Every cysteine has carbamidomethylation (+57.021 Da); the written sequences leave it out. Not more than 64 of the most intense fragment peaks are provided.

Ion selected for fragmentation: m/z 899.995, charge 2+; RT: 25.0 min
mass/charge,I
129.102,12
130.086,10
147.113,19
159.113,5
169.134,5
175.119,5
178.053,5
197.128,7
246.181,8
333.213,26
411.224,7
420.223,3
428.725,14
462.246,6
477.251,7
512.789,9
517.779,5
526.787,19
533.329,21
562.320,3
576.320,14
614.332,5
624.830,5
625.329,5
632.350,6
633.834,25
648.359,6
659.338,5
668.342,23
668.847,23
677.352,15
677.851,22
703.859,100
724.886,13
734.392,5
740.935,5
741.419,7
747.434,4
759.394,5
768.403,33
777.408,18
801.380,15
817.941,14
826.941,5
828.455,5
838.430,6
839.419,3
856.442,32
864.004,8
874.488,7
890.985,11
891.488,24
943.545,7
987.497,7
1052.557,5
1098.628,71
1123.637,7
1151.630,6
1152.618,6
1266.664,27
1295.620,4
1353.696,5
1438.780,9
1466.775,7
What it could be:
* RVFQTHSPVVDSISVK (secure)
Mods: none; Molecular formula: C80H131N23O24; Theoretical neutral mass: 1797.9737 Da; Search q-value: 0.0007; Precursor neutral mass: 1797.975 Da; Specificity: one end was not made by the enzyme; Residues the ladder does not order: R1-T5, H6-S7
Peaks accounted for: 768.403 (b14-H2O++), 856.442 (b7+), 1266.664 (b11+), 333.213 (y3+), 633.834 (b11++), 891.488 (precursor-NH3++), 668.847 (b12-H2O++ 13C), 668.342 (b12-H2O++), 677.851 (b12++ 13C), 533.329 (y5+), 147.113 (y1+), 526.787 (b9++), 777.408 (b14++), 677.352 (b12++), 817.941 (b15-H2O++), 576.320 (b10++), 724.886 (b13-H2O++), 129.102 (y1-H2O+), 890.985 (precursor-H2O++), 130.086 (y1-NH3+), 1438.780 (a13+), 246.181 (y2+), 477.251 (b8++), 1466.775 (b13+), 197.128 (int PV), 1123.637 (a10+), 411.224 (int PVVD), 943.545 (y9+), 632.350 (b5+), 648.359 (y6+), 1151.630 (b10+), 838.430 (b7-H2O+), 826.941 (b15++), 625.329 (b11-H2O++ 13C), 1052.557 (b9+), 169.134 (int PV-CO), 624.830 (b11-H2O++), 517.779 (b9-H2O++), 1353.696 (b12+), 839.419 (b7-NH3+)

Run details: Sample conditions: method: data-dependent acquisition. Proteolysis: trypsin. Fragmentation technique: HCD.